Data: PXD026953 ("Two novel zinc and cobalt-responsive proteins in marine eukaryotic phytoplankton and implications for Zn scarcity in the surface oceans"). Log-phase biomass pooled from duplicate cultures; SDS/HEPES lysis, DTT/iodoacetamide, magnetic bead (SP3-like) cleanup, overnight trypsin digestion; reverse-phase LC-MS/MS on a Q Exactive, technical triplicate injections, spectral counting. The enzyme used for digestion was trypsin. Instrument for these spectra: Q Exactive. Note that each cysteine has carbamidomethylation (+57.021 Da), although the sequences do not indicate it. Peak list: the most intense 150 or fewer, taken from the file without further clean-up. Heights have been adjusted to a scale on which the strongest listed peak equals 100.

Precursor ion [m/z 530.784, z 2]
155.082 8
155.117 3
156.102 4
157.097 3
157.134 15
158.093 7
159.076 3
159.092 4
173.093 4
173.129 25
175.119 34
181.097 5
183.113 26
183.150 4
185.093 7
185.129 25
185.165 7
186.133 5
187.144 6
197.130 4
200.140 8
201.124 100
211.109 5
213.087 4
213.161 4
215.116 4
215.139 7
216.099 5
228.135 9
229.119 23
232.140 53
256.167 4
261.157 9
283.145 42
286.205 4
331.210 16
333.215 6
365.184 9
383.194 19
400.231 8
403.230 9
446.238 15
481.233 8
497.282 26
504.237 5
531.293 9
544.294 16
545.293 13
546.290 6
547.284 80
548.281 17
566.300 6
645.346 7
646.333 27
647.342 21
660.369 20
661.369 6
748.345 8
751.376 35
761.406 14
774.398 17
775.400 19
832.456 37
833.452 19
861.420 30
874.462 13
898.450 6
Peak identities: y1 at 175.119, y2 at 232.140, y4 at 446.238, y5 at 547.284, y6 at 660.369, y8 at 832.456, b2 at 229.119, y1-NH3 at 158.093, y2-NH3 at 215.116, b2-H2O at 211.109, b4-H2O at 383.194, a2 at 201.124, int(AT-H2O) at 155.082, int(AT) at 173.093, int(TI-CO) at 187.144, int(TI-H2O) at 197.130, int(TI) at 215.139, y6 13C at 661.369, y8 13C at 833.452
Candidate: EVATITVDGR
Estimated confidence: confident
Lower-ranked matches: nothing close
Molecular formula: C44H77N13O17 | Theoretical neutral mass: 1059.5560 Da | Intensity explained: 44% | Backbone bonds with an ion: 6 of 9 | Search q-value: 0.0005 | Precursor neutral mass: 1059.553 Da
Looks chimeric with: YFGGAYAAGGK (2+), giving y3 at 261.157, y5 at 403.230, y9 at 751.376, y10 at 898.450